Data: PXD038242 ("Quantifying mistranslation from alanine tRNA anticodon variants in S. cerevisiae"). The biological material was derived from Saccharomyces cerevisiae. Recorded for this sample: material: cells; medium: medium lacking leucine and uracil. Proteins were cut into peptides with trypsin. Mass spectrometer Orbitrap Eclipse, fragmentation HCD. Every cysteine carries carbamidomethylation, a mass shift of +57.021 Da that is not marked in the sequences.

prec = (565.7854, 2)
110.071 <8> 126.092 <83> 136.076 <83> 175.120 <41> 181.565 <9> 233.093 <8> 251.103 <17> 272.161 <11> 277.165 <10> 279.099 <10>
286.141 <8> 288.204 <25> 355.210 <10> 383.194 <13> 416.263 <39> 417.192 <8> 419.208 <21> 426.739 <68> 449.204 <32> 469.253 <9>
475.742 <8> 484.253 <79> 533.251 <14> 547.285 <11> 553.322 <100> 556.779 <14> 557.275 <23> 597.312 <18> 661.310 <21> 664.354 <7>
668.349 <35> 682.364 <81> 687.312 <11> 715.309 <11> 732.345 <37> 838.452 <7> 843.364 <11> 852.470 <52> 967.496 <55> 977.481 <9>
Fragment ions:
* 175.120 = y(1)
* 288.204 = y(2)
* 416.263 = y(3)
* 553.322 = y(4)
* 277.165 = y(4)++
* 682.364 = y(5)
* 852.470 = y(6)
* 426.739 = y(6)++
* 967.496 = y(7)
* 484.253 = y(7)++
* 279.099 = b(2)
* 449.204 = b(3)
* 715.309 = b(5)
* 843.364 = b(6)
* 664.354 = y(5)-H2O
* 475.742 = y(7)-NH3++
* 251.103 = a(2)
* 687.312 = a(5)
* 556.779 = parent-H2O++
* 557.275 = parent-NH3++
* 286.141 = DK[+42.0106] internal
* 110.071 = imm. H
* 126.092 = imm. K(ac)-NH3
* 136.076 = imm. Y
Candidate: YDK[+42.0106]EHQIR - confident, 99%
PTMs: acetylation on K3
Molecular formula: C49H75N15O16
Monoisotopic mass: 1129.5516 Da
Bond coverage: 7 of 7
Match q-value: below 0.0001
Taxon: Saccharomyces cerevisiae
Order not fixed by the main ion series: none